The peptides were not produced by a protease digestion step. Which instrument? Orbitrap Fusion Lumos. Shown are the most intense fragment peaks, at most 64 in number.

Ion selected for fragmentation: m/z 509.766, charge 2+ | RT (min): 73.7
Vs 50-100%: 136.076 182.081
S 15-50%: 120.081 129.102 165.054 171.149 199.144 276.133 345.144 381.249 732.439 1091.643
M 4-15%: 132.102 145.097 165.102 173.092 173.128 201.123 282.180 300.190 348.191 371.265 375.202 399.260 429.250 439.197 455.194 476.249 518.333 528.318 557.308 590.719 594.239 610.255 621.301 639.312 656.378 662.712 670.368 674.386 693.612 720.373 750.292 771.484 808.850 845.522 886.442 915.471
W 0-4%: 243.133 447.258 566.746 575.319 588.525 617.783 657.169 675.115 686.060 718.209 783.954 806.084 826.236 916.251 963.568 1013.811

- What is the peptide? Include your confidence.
  VVTVFQYY [95%]

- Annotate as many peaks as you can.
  {"Imm-Y": 136.076, "y1": 182.081, "a2": 171.149, "y2": 345.144, "int. FQ": 276.133, "Imm-F": 120.081, "b4-H2O": 381.249, "b2": 199.144, "int. VT": 201.123, "b3-H2O": 282.180, "b3": 300.190, "b4": 399.260, "int. TVFQ": 476.249, "int. VFQ": 375.202, "b5-H2O": 528.318, "b6-H2O": 656.378, "int. FQY": 439.197, "int. TVF": 348.191, "y3-H2O": 455.194, "a4": 371.265, "int. VT-CO": 173.128, "b6": 674.386, "int. VTVF": 447.258}

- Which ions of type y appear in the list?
  y1 and y2.

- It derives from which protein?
  Rho family-interacting cell polarization regulator 2 (RIPOR2, Q9Y4F9), residues 881 to 888.

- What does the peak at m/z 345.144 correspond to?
  That peak, m/z 345.144, is y2: the last 2 residues (YY), charge 1+.

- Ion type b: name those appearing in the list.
  b2, b3, b4 and b6.